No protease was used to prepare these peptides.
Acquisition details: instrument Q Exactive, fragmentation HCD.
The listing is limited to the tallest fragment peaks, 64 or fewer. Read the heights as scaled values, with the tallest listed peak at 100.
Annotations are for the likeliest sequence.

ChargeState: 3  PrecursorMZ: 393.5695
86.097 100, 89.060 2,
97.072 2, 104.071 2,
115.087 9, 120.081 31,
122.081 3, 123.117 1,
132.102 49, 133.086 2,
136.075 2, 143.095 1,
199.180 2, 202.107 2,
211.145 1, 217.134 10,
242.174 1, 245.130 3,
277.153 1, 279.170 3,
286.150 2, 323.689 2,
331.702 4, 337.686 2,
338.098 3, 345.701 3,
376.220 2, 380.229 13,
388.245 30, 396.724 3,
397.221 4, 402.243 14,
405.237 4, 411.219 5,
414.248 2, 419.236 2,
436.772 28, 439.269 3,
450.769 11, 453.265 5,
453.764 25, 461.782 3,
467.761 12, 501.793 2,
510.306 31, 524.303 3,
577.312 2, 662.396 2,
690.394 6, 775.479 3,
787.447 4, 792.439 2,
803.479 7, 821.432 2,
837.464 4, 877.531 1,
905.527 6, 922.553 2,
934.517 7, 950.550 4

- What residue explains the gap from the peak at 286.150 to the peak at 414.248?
  It works out to 128.098, which fits lysine (K) (residue mass 128.095).

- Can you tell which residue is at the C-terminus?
  L/I, leucine or isoleucine.

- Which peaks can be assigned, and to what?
  86.097 = imm L/I; 120.081 = imm F; 132.102 = y1; 136.075 = imm Y; 211.145 = internal-LP; 217.134 = internal-PF-CO; 245.130 = internal-PF; 277.153 = internal-YL; 279.170 = y2; 286.150 = b2; 345.701 = b5^2+; 376.220 = y3; 397.221 = b3-NH3; 402.243 = b6^2+; 414.248 = b3; 450.769 = b7^2+; 524.303 = b8^2+; 577.312 = b4; 662.396 = a5; 690.394 = b5; 775.479 = a6; 803.479 = b6

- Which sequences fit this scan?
  * REKYLLPFL (near certain)